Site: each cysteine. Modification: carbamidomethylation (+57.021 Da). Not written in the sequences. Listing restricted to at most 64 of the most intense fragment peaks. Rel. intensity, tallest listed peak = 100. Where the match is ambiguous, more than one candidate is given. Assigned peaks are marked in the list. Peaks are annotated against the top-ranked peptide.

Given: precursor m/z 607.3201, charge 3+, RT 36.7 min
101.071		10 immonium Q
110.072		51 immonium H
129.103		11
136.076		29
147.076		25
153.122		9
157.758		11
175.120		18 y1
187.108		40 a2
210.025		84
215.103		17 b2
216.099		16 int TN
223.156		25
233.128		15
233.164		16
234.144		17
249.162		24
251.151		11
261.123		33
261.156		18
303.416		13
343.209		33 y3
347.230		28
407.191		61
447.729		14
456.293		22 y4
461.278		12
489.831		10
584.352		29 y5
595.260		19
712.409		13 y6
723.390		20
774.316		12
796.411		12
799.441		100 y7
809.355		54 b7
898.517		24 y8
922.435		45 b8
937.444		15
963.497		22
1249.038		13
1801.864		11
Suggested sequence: DVTNHQNIVSQQLPAR
Confidence: 99%
Explained intensity: 44% | Bonds covered: 9 of 15 | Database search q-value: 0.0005 | Observed mass: 1818.938 Da | Stretches of unproven order: D1-V2, T3-N7, P14-A15

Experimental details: Digestion was done with trypsin. Run on Q Exactive, fragmented with HCD.